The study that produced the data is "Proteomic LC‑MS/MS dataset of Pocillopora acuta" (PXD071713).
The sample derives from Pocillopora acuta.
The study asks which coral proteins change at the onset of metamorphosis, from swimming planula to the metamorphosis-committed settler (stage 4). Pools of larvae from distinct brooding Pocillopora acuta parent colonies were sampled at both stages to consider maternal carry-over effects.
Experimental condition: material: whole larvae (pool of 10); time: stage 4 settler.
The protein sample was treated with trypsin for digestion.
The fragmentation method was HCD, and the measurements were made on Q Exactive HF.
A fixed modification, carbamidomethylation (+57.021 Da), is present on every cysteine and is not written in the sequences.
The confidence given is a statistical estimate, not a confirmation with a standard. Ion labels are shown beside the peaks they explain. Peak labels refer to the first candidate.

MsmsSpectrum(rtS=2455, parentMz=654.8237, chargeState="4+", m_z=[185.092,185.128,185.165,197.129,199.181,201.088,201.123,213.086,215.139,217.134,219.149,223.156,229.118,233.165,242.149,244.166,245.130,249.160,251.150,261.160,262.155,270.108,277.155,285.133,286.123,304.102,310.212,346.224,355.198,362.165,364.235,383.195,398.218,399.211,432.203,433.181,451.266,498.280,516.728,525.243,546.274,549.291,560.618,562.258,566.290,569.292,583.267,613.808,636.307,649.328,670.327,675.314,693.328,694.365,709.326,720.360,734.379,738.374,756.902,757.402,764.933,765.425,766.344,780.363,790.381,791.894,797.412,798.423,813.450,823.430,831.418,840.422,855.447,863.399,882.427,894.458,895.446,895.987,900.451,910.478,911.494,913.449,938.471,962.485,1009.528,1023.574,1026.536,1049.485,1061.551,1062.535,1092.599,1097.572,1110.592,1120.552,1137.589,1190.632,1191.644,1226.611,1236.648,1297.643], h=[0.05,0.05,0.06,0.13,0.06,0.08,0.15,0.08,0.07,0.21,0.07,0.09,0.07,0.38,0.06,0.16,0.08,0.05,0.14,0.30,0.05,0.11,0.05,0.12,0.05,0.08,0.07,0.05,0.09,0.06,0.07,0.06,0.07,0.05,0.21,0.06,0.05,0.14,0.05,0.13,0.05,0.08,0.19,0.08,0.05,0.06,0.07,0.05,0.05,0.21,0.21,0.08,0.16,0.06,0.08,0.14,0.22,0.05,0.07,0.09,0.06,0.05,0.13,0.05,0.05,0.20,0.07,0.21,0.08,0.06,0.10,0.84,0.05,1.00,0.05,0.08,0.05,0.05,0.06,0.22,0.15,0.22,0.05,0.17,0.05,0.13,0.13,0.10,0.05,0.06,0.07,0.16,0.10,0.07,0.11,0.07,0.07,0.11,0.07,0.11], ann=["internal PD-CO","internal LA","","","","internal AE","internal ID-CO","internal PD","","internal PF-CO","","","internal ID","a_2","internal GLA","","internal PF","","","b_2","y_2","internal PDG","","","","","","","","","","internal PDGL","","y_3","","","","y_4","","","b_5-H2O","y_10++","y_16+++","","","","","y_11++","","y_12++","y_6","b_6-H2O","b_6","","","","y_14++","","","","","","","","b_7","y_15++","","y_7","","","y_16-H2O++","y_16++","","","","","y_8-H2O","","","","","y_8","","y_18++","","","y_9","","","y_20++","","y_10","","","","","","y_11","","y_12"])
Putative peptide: LFMTAEPFPDGLAEAIDKGDVHSR
Conf.: 0.99
Molecular formula: C116H178N30O37S
Intensity explained: 49%
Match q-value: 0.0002
Precursor neutral mass: 2615.266 Da
Residues whose order the peaks leave open: L1-F2, M3-T4, A5-E6, G11-L12, G19-D20, S23-R24
Likely co-fragmented peptide: FLWPGFGENSR, charge 2, m/z 655.32; its peaks: y_5 562.258, y_6 709.326, y_7 766.344, y_8 863.399, y_9 1049.485